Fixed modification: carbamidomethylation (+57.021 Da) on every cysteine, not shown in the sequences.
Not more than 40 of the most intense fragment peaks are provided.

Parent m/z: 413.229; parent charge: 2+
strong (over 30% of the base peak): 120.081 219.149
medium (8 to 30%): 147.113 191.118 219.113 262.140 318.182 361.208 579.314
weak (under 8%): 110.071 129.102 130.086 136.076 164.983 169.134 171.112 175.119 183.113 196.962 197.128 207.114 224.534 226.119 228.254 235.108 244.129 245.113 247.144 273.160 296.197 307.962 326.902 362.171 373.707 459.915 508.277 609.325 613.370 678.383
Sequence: FVGFLDK
Posterior probability: 0.65
Next best: another sequence or form, 0.35
Annotated peaks: 120.081 [immonium F]; 129.102 [y(1)-H2O]; 130.086 [y(1)-NH3]; 147.113 [y(1)]; 219.149 [a(2)]; 244.129 [y(2)-H2O]; 245.113 [y(2)-NH3]; 247.144 [b(2)]; 262.140 [y(2)]; 318.182 [int GFL]; 579.314 [y(5)]; 678.383 [y(6)]

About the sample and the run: Peptides were produced with trypsin as the protease. Run on Q Exactive.